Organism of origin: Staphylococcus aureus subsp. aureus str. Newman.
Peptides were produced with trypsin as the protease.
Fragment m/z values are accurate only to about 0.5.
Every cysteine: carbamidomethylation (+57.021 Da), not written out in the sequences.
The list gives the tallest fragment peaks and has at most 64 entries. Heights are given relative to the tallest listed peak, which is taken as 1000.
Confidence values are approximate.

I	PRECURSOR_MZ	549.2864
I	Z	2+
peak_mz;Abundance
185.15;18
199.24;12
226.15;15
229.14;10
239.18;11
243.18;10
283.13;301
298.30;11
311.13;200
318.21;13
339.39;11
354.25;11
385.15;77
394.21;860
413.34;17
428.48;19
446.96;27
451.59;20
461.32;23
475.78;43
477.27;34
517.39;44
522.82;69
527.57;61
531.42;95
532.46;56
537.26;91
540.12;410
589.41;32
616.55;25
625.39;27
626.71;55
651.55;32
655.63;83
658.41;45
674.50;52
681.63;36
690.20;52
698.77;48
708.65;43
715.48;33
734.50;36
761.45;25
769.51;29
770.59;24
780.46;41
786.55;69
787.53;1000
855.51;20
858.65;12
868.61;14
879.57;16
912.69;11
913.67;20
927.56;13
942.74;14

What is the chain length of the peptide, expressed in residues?
Residues: 8.

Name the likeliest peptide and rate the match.
FYPTQYIR[Label:13C(6)15N(4)] [99%]

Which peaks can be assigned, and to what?
y3 +YIR[Label:13C(6)15N(4)] = 461.32, y4 +Q = 589.41, y6 +PT = 787.53, y6 2+ = 394.21, y7 2+ +Y = 475.78, b2 +FY = 311.13, y6-H2O = 769.51, a2 = 283.13, prec-H2O 2+ = 540.12

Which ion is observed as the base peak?
Identity of m/z 787.53: y6 - the last 6 residues (PTQYIR), charge 1+.

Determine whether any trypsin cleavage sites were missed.
The peptide contains none.

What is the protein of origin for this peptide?
Uncharacterized protein (NWMN_1736, A0A0H3K974), residues 242 to 249.

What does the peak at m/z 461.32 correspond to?
m/z 461.32 is assigned as y3, that is, the last 3 residues (YIR), charge 1+.